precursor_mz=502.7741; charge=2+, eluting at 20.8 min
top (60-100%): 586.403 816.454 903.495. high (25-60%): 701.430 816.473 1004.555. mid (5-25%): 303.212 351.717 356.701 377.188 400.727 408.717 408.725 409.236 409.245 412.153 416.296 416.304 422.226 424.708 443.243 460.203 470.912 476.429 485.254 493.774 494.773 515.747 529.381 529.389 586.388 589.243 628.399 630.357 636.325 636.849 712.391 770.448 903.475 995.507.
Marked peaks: 303.212 y2; 408.725 y7++; 416.296 y3; 443.243 y8-H2O++; 529.381 y4; 586.403 y5; 589.243 b6; 701.430 y6; 816.454 y7; 903.495 y8
Candidates:
1. TSN(+0.98)DGILKR [confident, 99%]
Mods: deamidation on N3
Chemical formula: C41H73N13O16
Calculated monoisotopic mass: 1003.5298 Da
Precursor error: +3.8 ppm
Explained intensity: 53%
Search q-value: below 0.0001
Order not fixed by the main ion series: K8-R9

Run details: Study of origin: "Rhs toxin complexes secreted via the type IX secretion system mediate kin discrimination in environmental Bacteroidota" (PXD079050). Sample species: Chryseobacterium nematophagum. Conditions of this sample: material: culture supernatant (secreted proteins); genotype: wild type; time: overnight culture; extract: TCA precipitation. Proteolysis: trypsin. Acquired on timsTOF HT.